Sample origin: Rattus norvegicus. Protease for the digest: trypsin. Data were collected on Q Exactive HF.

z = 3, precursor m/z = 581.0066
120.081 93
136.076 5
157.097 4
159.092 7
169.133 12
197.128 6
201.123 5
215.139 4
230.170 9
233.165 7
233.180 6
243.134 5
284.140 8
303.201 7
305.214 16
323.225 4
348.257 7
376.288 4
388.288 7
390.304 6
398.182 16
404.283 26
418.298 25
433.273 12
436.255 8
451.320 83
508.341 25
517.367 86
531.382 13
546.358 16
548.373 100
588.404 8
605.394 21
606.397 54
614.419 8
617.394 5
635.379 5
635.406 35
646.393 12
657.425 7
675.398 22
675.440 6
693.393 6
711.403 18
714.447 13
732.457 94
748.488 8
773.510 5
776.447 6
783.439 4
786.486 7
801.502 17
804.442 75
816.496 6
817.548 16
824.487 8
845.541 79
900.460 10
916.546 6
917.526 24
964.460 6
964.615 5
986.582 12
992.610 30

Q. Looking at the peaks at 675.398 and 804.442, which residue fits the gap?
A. Peak-to-peak difference 129.044; matches glutamate (E), residue mass 129.043.

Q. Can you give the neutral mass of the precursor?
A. It is 1739.998 Da, since (m/z − 1.00728) × 3 gives that value.

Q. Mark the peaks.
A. 451.320 = y1+, 711.403 = y3+, 824.487 = y4+, 433.273 = b1+, 546.358 = b2+, 675.398 = b3+, 804.442 = b4+, 917.526 = b5+, 693.393 = y3-H2O+, 776.447 = a4+, 305.214 = cleaved tag

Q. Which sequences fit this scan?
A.
#1 [TMTpro]-QLEEILEMK[TMTpro] (high)

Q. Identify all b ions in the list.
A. b1, b2, b3, b4 and b5.

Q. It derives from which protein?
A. ERC protein 2 (Erc2, Q8K3M6), residues 847 to 855.